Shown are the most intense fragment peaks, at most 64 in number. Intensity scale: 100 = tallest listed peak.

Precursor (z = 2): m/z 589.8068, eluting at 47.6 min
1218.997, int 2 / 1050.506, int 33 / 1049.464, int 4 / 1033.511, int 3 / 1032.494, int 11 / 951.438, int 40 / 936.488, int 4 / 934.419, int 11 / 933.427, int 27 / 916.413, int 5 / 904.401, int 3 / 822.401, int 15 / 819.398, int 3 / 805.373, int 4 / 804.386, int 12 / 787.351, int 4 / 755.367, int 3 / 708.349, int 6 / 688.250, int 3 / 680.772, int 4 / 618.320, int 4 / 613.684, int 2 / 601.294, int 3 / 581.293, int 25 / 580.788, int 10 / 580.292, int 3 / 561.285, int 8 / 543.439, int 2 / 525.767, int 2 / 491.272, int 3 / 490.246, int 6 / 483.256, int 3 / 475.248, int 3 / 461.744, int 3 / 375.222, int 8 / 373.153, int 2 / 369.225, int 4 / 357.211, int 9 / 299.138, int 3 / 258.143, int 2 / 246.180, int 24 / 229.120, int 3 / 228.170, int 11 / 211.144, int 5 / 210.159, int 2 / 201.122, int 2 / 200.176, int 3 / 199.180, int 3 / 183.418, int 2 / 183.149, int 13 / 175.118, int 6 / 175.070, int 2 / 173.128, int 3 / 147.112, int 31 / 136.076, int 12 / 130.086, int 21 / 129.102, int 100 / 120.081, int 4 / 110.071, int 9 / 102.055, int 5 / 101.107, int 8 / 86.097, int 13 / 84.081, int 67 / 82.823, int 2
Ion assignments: 147.112 = y1 +K | 246.180 = y2 +V | 375.222 = y3 +E | 490.246 = y4 +D | 561.285 = y5 +A | 708.349 = y6 +F | 822.401 = y7 +N | 951.438 = y8 +E | 1050.506 = y9 +V | 228.170 = b2 +KV | 357.211 = b3 +E | 618.320 = b5 +NF | 804.386 = b7 +AD | 933.427 = b8 +E | 1032.494 = b9 +V | 129.102 = y1-H2O | 130.086 = y1-NH3 | 805.373 = y7-NH3 | 934.419 = y8-NH3 | 210.159 = b2-H2O | 211.144 = b2-NH3 | 601.294 = b5-NH3 | 787.351 = b7-NH3 | 101.107 = a1 | 200.176 = a2 | 581.293 = precursor-NH3(2+) | 84.081 = K-NH3 immonium | 102.055 = E immonium | 120.081 = F immonium
Candidates:
1) KVENFADEVK, 0.99
Chemical formula: C52H83N13O18
Calculated monoisotopic mass: 1177.5979 Da
Precursor mass error: +1.0 ppm
Share of listed intensity explained: 77%
Cleavages seen: 9 of 9
Observed mass: 1177.599 Da
Order taken from the database: none

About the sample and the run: The sample: organism: Loripes orbiculatus with symbionts (Candidatus Thiodiazotropha taylori, Shewanella sp.); material: gill tissue; setting: intertidal seagrass sediment. Enzymatic digestion was performed using trypsin. The instrument in this experiment was Q Exactive HF; ions were fragmented by HCD.